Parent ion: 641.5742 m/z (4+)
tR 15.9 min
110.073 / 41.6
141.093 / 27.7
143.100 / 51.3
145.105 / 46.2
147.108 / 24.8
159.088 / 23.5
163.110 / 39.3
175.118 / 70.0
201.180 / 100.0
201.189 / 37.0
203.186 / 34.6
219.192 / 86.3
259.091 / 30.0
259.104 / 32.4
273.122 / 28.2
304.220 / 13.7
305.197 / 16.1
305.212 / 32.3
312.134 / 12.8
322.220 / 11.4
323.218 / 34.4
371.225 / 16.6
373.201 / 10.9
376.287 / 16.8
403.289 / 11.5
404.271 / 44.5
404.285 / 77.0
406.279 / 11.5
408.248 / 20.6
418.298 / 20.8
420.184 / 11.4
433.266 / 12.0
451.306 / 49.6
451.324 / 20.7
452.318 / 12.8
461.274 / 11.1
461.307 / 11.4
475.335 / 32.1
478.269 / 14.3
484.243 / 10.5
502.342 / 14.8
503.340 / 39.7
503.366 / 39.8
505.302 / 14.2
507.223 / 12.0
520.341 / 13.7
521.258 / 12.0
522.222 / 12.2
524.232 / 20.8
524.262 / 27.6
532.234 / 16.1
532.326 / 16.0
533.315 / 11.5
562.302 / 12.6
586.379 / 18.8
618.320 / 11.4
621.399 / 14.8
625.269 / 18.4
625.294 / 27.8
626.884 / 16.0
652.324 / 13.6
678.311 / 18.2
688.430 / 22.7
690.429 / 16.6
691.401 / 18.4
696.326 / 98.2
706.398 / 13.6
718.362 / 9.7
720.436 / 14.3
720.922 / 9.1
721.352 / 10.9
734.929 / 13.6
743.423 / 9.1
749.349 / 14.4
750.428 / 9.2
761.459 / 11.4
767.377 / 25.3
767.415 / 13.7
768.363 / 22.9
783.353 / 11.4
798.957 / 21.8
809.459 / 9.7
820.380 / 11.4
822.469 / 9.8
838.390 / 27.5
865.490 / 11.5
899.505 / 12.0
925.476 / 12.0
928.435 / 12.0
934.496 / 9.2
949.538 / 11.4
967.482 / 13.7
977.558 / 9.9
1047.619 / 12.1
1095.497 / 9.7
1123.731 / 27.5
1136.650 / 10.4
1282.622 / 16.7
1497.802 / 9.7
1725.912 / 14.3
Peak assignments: y(6) (696.326), b(1) (404.285), y(1) (175.118), b(2) (503.340), intact tag (305.212), y(2)-NH3 (273.122), y(5) (625.294), y(8) (838.390), b(5) (1123.731), y(7) (767.377), b(9)²⁺ (798.957), b(3)-H2O (586.379), b(7)²⁺ (691.401), y(6)-H2O (678.311), a(1) (376.287), b(6)²⁺ (626.884), y(7)-H2O (749.349), b(8)²⁺ (734.929), y(14)-NH3²⁺ (928.435), y(4)-NH3 (507.223), y(3)-NH3 (420.184), y(8)-H2O (820.380), y(10) (1095.497), TSK(itraq8)E internal (750.428)
Possible sequences:
1) (itraq8)-VVTSK(itraq8)EESQEAAATSFDR, probability 0.99
Elemental formula: C95[13C]14H179N29[15N]2O39
Backbone bonds with an ion: 12 of 17
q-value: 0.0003
Measured neutral mass: 2562.268 Da
Order not shown by the fragments: T3-K5, T14-D17

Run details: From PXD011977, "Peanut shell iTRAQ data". Source species: Arachis hypogaea. Sample conditions: run type: fraction series; material: shell; extract: high-pH reversed-phase peptide fraction; itraq channels: mixed treatment conditions. For digestion, trypsin was used. The instrument in this experiment was TripleTOF 5600.